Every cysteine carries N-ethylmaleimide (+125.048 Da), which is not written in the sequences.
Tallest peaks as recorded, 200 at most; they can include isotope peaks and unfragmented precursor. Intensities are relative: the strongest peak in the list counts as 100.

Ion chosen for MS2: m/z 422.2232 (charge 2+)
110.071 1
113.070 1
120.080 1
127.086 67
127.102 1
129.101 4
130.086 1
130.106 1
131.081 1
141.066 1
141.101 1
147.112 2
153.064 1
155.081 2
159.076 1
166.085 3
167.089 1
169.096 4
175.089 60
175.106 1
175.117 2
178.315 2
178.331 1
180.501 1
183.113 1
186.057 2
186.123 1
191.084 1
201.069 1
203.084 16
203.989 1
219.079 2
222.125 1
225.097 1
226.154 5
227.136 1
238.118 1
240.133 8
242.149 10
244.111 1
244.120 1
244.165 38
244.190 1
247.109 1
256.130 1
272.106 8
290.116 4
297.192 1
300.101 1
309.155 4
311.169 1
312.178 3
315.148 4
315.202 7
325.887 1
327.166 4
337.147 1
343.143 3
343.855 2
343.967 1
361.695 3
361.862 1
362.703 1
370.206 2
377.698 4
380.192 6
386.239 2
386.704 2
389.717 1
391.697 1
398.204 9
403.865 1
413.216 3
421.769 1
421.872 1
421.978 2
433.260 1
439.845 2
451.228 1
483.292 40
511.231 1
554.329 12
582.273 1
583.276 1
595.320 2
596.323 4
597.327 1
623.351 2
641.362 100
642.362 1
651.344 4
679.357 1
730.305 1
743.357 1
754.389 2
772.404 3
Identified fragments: 147.112: y1 +K, 244.165: y2 +P, 315.202: y3 +A, 386.239: y4 +A, 483.292: y5 +P, 242.149: y5++, 554.329: y6 +A, 641.362: y7 +S, 772.404: y8 +M, 386.704: y8++, 203.084: b2 +AM, 290.116: b3 +S, 129.101: y1-H2O, 130.086: y1-NH3, 226.154: y2-H2O, 227.136: y2-NH3, 297.192: y3-H2O, 623.351: y7-H2O, 312.178: y7-H2O++, 754.389: y8-H2O, 377.698: y8-H2O++, 272.106: b3-H2O, 343.143: b4-H2O, 511.231: b6-H2O, 582.273: b7-H2O, 175.089: a2, 413.216: p-H2O++, 131.081: internal SA-CO, 141.066: internal SA-H2O, 141.101: internal AP-CO, 159.076: internal SA, 169.096: internal AP, 191.084: internal MS-CO, 201.069: internal MS-H2O, 219.079: internal MS, 238.118: internal SAP-H2O, 240.133: internal APA, 256.130: internal SAP, 311.169: internal APAA, 327.166: internal SAPA, 130.106: y1-H2O 13C, 642.362: y7 13C
Suggested sequence: AMSAPAAPK, 99%
Mods: none; Calculated mass: 842.4320 Da; Precursor error: -0.2 ppm; Explained intensity: 71%; Backbone bonds with an ion: 8 of 8; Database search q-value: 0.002; Residues whose order the peaks leave open: none

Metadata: The study's record names Yarrowia lipolytica and Rhodotorula toruloides. The sample: strain: IFO0880; material: cells; method: label-free data-dependent acquisition, Orbitrap Fusion Lumos. enzyme=trypsin. Which fragmentation method? HCD.